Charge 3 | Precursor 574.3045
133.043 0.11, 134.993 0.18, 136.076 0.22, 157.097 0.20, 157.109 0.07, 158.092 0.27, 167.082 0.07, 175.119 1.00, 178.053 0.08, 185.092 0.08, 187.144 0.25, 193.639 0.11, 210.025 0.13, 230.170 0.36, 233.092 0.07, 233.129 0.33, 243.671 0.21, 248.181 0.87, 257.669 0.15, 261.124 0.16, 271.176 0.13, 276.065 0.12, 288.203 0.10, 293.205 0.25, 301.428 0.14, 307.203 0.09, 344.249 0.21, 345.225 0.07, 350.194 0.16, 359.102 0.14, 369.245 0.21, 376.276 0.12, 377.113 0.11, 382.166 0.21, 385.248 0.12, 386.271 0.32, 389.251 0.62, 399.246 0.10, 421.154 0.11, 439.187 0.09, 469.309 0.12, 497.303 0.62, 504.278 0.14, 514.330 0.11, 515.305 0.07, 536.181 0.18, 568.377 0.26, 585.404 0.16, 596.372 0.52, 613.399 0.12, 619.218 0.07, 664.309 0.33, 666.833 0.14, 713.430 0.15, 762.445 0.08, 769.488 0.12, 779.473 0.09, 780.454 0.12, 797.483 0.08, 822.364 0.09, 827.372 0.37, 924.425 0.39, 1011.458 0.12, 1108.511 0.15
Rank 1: (tmt)-RQVPSPYC(cam)DTLR, probability 99%
Molecular formula: C71[13C]4H122N21[15N]O22S; Precursor error: -0.7 ppm; Bond coverage: 11 of 11; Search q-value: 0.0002; Protein's organism: Mus musculus; Order not fixed by the main ion series: none
Labelled peaks: y1 (175.119), y2 (288.203), y3 (389.251), y4 (504.278), y5 (664.309), y6 (827.372), y7 (924.425), y8 (1011.458), y9 (1108.511), b1 (386.271), b1²⁺ (193.639), b2 (514.330), b2²⁺ (257.669), b3 (613.399), b3²⁺ (307.203), b5 (797.483), b5²⁺ (399.246), b9²⁺ (666.833), y1-H2O (157.109), y1-NH3 (158.092), y2-NH3 (271.176), b2-NH3 (497.303), b3-NH3 (596.372), b5-H2O (779.473), b5-NH3 (780.454), a3 (585.404), a5 (769.488), internal PS-CO (157.097), internal PS-H2O (167.082), internal PS (185.092), internal PY-CO (233.129), internal PY (261.124), internal C(cam)D (276.065), internal C(cam)DT-H2O (359.102), internal C(cam)DT (377.113), internal PYC(cam) (421.154), internal PYC(cam)D (536.181), Imm-C(cam) (133.043), Imm-Y (136.076), cleaved tag (230.170)

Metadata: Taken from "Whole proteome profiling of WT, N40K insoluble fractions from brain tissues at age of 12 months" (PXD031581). Sample organism: Mus musculus. Sample conditions: run type: fraction series; material: hippocampus; time: 12 months of age; extract: RIPA-insoluble fraction (8 M urea, 2% SDS); tmt mix: wild type and N40K transgenic; fraction: 36. Digestion enzyme: trypsin. Recorded with HCD fragmentation (instrument: Q Exactive HF).